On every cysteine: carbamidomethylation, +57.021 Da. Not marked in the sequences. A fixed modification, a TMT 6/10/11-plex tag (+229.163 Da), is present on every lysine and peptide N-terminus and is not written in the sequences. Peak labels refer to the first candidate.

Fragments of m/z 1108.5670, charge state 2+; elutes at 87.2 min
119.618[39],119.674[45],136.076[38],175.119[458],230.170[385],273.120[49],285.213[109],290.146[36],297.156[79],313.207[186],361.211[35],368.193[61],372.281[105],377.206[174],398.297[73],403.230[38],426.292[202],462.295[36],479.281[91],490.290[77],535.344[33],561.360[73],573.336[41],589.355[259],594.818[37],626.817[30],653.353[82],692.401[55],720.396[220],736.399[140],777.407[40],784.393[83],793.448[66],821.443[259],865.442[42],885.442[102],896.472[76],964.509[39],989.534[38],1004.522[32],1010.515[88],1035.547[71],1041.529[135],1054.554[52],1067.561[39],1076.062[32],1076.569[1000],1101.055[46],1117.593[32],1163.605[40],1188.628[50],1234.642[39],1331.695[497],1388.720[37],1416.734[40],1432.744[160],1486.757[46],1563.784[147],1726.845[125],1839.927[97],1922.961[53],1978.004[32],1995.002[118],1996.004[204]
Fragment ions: y1 = 175.119, y2 = 290.146, y3 = 403.230, y5 = 573.336, y6 = 736.399, y7 = 865.442, y8 = 964.509, y9 = 1035.547, y10 = 1163.605, y11 = 1234.642, y12 = 1331.695, y13 = 1432.744, y14 = 1563.784, y15 = 1726.845, y16 = 1839.927, b1 = 377.206, b2 = 490.290, b3 = 653.353, b4 = 784.393, b5 = 885.442, y2-NH3 = 273.120, b2-CH4SO = 426.292, b3-CH4SO = 589.355, b4-CH4SO = 720.396, b5-CH4SO = 821.443, b7-CH4SO = 989.534, b8-CH4SO = 1117.593, b9-CH4SO = 1188.628, b11-CH4SO = 1416.734, b16-CH4SO = 1978.004, a2 = 462.295, p-CH4SO^2 = 1076.569, internal PAQ = 297.156, internal PAQA = 368.193, imm Y = 136.076, cleaved tag = 230.170
Likeliest peptide: M[Oxidation]LYMTPAQAVEYGLIDR (prob. 99%)
Elemental formula: C96[13C]4H159N22[15N]O29S2
Theoretical neutral mass: 2215.1220 Da
Cleavages seen: 15 of 16
Measured neutral mass: 2215.119 Da
Order taken from the database: G13-L14

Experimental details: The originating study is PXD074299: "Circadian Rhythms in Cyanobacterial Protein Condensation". The sample was sourced from Synechococcus elongatus PCC 7942 = FACHB-805. Sample conditions: strain: PCC 7942; time: dawn; extract: soluble supernatant fraction. Enzymatic digestion was performed using trypsin. Tandem mass spectra were obtained on Orbitrap Fusion Lumos by means of HCD fragmentation.